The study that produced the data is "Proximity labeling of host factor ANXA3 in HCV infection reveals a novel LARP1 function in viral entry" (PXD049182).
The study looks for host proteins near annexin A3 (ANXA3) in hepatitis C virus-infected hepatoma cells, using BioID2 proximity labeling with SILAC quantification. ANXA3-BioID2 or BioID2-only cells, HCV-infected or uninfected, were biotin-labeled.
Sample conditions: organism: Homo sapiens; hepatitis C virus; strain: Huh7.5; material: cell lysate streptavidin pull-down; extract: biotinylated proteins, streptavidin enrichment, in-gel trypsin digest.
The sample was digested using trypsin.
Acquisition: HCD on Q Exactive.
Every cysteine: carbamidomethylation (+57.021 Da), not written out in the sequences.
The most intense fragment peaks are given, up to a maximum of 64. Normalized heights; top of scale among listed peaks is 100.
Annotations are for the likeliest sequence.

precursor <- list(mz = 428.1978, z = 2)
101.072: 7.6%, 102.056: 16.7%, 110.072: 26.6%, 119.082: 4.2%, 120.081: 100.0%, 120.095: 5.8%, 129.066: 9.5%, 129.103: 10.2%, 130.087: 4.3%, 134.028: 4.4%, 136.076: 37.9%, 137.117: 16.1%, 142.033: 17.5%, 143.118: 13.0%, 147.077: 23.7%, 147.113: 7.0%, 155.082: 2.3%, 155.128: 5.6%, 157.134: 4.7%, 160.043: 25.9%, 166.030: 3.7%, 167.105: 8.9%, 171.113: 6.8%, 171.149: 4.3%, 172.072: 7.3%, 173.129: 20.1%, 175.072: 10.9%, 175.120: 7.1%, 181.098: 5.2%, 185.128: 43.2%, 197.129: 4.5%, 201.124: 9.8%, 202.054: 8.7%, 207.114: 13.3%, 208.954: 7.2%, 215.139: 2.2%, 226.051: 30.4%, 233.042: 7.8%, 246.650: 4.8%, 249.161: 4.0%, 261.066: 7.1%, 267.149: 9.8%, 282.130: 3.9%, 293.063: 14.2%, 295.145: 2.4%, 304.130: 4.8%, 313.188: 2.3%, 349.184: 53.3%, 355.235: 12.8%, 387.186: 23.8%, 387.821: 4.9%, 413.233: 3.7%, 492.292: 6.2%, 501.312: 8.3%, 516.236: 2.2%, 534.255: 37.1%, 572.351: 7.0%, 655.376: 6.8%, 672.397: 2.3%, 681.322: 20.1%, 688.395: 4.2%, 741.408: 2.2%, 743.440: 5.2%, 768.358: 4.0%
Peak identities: [(185.128, "y1 +R[Label:13C(6)15N(4)]"), (387.186, "y3 +SD"), (534.255, "y4 +F"), (681.322, "y5 +F"), (768.358, "y6 +S"), (175.072, "b2 +SS"), (304.130, "b3-H2O"), (147.077, "a2"), (120.081, "immonium F")]
Rank 1: SSFFSDR[Label:13C(6)15N(4)]
Confidence in the match: 99%
Other candidates: nothing close
Theoretical neutral mass: 854.3798 Da; Precursor error: +1.5 ppm; Explained intensity: 33%; Bonds covered: 5 of 6; Observed mass: 854.381 Da; Order not fixed by the main ion series: S5-D6